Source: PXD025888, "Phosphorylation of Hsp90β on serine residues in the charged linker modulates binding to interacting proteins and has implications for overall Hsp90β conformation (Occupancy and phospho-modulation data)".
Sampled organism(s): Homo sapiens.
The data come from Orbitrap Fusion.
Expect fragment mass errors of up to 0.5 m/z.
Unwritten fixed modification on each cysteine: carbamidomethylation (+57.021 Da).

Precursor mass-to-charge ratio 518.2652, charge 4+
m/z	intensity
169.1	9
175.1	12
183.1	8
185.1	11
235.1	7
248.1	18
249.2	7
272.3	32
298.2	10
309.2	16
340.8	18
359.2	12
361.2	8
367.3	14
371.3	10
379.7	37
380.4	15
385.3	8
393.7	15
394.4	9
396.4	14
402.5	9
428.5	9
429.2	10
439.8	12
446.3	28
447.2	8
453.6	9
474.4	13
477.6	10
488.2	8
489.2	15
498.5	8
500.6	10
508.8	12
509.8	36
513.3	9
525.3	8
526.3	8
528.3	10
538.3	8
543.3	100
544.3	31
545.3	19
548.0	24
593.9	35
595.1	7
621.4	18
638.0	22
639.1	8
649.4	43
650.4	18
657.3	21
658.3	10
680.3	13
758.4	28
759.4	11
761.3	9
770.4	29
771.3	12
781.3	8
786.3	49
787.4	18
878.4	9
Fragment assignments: y5 at 543.3, b7 at 786.3, b6 at 649.4, y12-H3PO4^2+ or y11^2+ at 593.9, y5^2+ at 272.3, y5 iso1 at 544.3, y4 at 446.3, b11-H3PO4^2+ at 548.0, b6 iso1 at 650.4, b7 iso1 at 787.4, b7^2+ at 393.7, b3 at 367.3, y6 at 680.3, y1 at 175.1, y3 at 359.2, y4-NH3 or y12^3+ at 429.2, y8 at 878.4, b10^2+ at 513.3, a2 at 183.1, y5-NH3 at 526.3, y7 at 781.3, y5-H2O at 525.3
Ranking:
  PIRPGQHPAAS[Phospho]PTHPSAIR (prob. 99%)
Mods: phosphorylation on S11; Precursor mass error: -0.2 ppm; Explained intensity: 47%; Protein: Kinesin-1 heavy chain (KIF5B, P33176); Taxon: Homo sapiens; Observed mass: 2069.032 Da; Stretches of unproven order: P1-R3, P4-Q6, P8-A10, A17-I18